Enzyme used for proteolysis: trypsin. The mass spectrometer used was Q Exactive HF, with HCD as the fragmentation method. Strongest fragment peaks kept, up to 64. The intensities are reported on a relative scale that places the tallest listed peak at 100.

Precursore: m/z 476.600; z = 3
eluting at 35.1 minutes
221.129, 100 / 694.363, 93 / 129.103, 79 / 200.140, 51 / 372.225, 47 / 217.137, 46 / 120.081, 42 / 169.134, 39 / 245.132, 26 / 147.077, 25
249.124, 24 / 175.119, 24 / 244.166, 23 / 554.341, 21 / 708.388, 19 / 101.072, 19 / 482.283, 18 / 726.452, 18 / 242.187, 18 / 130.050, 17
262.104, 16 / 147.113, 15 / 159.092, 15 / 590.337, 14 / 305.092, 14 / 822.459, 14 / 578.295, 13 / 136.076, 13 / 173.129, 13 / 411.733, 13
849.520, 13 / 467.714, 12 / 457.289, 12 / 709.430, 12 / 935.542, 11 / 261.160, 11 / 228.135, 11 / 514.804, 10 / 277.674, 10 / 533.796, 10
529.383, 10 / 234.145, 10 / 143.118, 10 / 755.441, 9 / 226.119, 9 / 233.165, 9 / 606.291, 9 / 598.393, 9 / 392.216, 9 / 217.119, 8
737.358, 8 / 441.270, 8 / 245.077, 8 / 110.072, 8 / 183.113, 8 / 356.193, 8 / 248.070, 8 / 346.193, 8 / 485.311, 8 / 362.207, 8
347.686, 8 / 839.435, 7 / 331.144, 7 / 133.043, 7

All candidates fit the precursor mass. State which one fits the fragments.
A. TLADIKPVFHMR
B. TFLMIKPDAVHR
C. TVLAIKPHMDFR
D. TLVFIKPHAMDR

(B)

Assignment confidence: 99%
Labelled peaks:
110.07,imm. H
120.08,imm. F
175.12,y1
221.13,a2
249.12,b2
347.69,y6++
362.21,b3
411.73,y7++
482.28,y4
533.80,y9++
590.34,y10++
694.36,y6
822.46,y7
935.54,y8